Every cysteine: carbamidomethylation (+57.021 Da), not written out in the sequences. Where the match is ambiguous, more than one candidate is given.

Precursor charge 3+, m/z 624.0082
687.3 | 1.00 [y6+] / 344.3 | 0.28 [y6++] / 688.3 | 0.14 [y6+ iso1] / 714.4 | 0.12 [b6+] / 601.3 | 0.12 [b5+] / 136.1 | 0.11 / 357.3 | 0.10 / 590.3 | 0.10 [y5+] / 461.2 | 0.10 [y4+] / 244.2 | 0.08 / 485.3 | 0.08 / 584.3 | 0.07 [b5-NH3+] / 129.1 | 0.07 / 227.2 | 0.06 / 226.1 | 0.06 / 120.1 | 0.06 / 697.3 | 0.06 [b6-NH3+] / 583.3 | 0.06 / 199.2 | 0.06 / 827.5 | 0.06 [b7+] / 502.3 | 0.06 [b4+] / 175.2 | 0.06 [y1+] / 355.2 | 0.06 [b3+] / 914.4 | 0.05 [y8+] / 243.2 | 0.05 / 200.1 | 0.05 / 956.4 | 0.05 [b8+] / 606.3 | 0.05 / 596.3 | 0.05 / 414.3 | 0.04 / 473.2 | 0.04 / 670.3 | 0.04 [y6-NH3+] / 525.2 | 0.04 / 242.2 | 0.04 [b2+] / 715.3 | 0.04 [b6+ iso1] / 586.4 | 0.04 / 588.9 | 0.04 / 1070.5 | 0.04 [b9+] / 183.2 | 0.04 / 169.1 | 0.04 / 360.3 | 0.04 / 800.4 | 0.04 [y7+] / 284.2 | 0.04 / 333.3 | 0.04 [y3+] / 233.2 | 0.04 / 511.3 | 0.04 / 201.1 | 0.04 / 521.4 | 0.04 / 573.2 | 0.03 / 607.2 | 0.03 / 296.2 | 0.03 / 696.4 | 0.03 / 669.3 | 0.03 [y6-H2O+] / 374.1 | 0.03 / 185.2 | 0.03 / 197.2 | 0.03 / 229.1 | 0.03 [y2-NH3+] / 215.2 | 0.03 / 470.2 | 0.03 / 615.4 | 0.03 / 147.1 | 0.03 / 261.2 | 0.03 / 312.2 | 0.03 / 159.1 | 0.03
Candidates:
  QLLM(+15.99)VLLENIPEQSAR (99%)
PTMs: oxidation on M4; Chemical formula: C81H140N22O26S; Theoretical neutral mass: 1869.0030 Da; Precursor error: -0.1 ppm; Explained intensity: 58%; Cleavages seen: 13 of 15; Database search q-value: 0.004; Measured neutral mass: 1869.003 Da; Order not fixed by the main ion series: Q1-L2, S14-A15

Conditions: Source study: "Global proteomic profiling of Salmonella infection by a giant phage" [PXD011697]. Sample from Salmonella phage SPN3US. Sample conditions: material: cells; medium: M9CA medium with glucose. Cleavage enzyme: trypsin. Spectra were acquired on Orbitrap Fusion Lumos. MS2 resolution: low (0.5 m/z tolerance).